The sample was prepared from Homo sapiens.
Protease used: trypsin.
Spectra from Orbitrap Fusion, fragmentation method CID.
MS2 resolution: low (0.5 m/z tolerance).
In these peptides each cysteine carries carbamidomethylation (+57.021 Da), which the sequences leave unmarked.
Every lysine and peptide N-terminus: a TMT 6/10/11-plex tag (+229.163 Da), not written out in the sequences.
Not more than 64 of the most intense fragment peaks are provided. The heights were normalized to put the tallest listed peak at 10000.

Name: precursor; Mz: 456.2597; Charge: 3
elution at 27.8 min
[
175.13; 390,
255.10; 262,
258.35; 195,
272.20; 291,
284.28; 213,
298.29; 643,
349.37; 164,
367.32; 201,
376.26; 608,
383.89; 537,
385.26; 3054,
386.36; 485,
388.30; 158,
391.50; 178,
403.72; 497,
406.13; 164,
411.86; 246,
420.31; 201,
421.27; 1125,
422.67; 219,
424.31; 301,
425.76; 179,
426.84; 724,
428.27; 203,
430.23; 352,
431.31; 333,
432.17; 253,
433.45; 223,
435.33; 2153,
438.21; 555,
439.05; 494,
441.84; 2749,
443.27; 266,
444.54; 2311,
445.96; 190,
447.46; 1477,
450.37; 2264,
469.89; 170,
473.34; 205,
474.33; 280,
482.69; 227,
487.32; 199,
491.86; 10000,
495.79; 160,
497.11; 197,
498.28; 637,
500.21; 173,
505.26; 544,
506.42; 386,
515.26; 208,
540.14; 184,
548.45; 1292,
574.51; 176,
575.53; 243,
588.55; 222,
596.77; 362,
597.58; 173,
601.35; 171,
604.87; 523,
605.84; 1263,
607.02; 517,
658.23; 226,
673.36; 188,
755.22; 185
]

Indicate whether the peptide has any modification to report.
No, none.

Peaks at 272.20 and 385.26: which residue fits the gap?
The separation is 113.06, consistent with leucine or isoleucine (L/I) at residue mass 113.08.

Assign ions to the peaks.
mz,ion
175.13,y1
272.20,y2
385.26,y3
658.23,y6
426.84,y8 2+
515.26,b2
383.89,b5 2+
491.86,b7 2+
548.45,b8 2+
450.37,parent-H2O 3+
386.36,y3 13C

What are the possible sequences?
ERPPGTDIPR
Posterior probability: 0.99

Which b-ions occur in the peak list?
b2, b5, b7 and b8.

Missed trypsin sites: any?
No missed sites.